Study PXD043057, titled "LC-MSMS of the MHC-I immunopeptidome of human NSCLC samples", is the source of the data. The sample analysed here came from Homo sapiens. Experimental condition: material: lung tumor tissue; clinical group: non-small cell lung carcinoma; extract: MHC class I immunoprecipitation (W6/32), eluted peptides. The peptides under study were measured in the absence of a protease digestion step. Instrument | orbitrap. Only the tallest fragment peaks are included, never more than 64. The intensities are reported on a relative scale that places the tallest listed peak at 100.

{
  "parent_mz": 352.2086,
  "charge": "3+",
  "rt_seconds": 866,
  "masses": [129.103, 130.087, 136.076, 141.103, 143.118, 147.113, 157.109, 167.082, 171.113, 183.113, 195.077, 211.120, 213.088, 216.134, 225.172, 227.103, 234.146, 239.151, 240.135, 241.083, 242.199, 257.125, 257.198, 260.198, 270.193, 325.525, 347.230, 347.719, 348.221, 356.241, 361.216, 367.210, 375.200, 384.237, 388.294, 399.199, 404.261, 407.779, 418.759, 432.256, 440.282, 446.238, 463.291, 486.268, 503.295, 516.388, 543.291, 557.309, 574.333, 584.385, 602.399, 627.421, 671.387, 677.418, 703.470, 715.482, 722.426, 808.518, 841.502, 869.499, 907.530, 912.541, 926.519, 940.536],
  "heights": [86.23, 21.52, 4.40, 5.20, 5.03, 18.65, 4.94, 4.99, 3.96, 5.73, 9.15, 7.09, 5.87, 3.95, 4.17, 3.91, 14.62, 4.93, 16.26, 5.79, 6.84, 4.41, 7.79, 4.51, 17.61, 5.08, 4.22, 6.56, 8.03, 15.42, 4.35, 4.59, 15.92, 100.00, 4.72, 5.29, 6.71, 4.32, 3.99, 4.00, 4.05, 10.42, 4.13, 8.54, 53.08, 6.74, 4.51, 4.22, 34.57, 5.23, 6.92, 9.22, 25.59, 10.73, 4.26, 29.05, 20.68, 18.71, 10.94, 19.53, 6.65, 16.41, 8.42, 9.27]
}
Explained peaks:
y1-H2O	129.10
y1-NH3	130.09
y1	147.11
int PAA	240.14
a2	242.20
b2	270.19
a3	356.24
b3-NH3	367.21
b3	384.24
y3	432.26
y4-NH3	486.27
y4	503.30
y5-NH3	557.31
y5	574.33
y6	671.39
Best candidate: RLNPAAREK - very strong
Modifications: none
Elemental formula: C44H79N17O13
Calculated monoisotopic mass: 1053.6043 Da
Precursor mass error: -0.3 ppm
Share of listed intensity explained: 52%
Organism: Homo sapiens
Order not fixed by the main ion series: R1-L2, R7-E8